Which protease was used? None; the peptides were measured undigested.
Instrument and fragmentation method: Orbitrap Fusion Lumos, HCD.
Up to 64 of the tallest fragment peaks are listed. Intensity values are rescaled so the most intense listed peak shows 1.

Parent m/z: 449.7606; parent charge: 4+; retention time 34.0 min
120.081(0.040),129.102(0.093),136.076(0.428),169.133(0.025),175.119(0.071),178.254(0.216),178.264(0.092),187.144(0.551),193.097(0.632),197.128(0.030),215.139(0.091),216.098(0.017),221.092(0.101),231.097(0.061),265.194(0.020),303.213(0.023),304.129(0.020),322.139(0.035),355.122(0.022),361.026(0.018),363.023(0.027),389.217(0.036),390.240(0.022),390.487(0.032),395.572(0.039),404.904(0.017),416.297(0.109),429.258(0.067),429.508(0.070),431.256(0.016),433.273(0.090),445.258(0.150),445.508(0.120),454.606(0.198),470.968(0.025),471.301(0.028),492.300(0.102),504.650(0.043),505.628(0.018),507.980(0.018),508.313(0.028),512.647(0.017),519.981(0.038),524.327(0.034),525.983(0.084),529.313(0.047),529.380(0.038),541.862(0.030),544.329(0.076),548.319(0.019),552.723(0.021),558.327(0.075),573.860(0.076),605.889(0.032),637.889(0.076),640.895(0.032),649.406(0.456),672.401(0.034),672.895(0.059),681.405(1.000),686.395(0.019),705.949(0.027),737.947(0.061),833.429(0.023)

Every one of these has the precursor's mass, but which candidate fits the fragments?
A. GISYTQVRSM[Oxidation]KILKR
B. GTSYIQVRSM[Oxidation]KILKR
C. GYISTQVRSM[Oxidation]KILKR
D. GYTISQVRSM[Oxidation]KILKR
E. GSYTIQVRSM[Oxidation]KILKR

GYTISQVRSM[Oxidation]KILKR, listed as D.

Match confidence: firm, 99%
Peak labels: y1 at 175.119 | y2 at 303.213 | y3 at 416.297 | y4 at 529.380 | y4^2 at 265.194 | y8^2 at 524.327 | y9^2 at 573.860 | y10^2 at 637.889 | y11^2 at 681.405 | y11^3 at 454.606 | y12^2 at 737.947 | y12^3 at 492.300 | y13^3 at 525.983 | b2 at 221.092 | b3 at 322.139 | y9-CH4SO^2 at 541.862 | y10-CH4SO^2 at 605.889 | y11-CH4SO^2 at 649.406 | y11-H2O^2 at 672.401 | y11-NH3^2 at 672.895 | y12-CH4SO^2 at 705.949 | b3-H2O at 304.129 | a2 at 193.097 | parent-H2O^4 at 445.258 | parent-NH3^4 at 445.508 | int TI-CO at 187.144 | int TI-H2O at 197.128 | int TI at 215.139 | int SQ at 216.098 | imm(Y) at 136.076